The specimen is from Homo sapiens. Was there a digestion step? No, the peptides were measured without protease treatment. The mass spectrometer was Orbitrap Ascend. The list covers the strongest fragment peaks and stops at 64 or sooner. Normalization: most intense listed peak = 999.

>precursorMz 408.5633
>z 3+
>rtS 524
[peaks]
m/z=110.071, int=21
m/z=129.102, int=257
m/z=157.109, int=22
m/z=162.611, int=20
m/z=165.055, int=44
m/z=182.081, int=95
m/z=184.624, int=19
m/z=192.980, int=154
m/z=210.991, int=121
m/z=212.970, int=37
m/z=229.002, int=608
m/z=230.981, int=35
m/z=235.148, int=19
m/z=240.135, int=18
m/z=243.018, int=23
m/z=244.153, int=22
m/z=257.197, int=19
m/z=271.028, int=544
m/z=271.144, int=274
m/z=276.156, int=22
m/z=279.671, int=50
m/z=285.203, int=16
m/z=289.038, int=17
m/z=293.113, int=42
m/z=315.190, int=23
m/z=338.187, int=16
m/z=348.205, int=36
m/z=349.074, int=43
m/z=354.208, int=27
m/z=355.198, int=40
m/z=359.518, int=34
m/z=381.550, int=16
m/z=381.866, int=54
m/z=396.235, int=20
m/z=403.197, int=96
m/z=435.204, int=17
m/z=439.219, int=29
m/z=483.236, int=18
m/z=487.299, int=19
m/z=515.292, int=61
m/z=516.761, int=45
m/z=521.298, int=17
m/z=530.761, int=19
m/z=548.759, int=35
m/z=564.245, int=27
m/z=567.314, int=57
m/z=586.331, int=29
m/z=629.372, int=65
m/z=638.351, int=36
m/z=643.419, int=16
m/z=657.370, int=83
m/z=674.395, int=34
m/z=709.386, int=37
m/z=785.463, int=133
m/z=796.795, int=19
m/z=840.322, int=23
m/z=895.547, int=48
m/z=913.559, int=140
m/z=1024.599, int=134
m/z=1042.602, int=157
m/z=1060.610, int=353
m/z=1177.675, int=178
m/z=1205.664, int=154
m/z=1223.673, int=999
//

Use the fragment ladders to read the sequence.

For precursor m/z 408.5633 and charge 3+: neutral mass 1222.668 Da.

y series, read from the C-terminus, beginning at water plus a proton (19.018):
y1 182.081: +163.063 = Y
y3 439.219: +257.138 = a gap consistent with E + K, or R + T
y4 567.314: +128.095 = K
y5 638.351: +71.037 = A
y6 709.386: +71.035 = A
Going from the last y ion to the whole peptide (MH+): 514.29 = an unassigned stretch

Stepping through the b ions from the N-terminus, beginning from a proton (1.007):
b2 285.203: +284.196 = a gap consistent with K + R
b4 515.292: +230.089 = a gap consistent with E + T, or M + V
b5 586.331: +71.039 = A
b6 657.370: +71.039 = A
b7 785.463: +128.093 = K
b8 913.559: +128.096 = K
b9 1042.602: +129.043 = E
Delta mass, final b ion to full peptide (MH+ minus water): 163.06 = Y

Together the steps give {284.196}{230.089}AAKKEY, with each open stretch written as its mass.

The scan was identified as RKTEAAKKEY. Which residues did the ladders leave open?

- RK: calculated 284.196, observed 284.196
- TE: calculated 230.090, observed 230.089
Total: 1222.667 Da calculated, 1222.668 Da from the precursor.

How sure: high
Fragment annotation: 182.081: y1 | 439.219: y3 | 567.314: y4 | 638.351: y5 | 709.386: y6 | 355.198: y6^2+ | 285.203: b2 | 515.292: b4 | 586.331: b5 | 657.370: b6 | 785.463: b7 | 913.559: b8 | 1042.602: b9 | 293.113: y2-H2O | 184.624: b3-H2O^2+ | 895.547: b8-H2O | 1024.599: b9-H2O | 487.299: a4 | 629.372: a6 | 1223.673: parent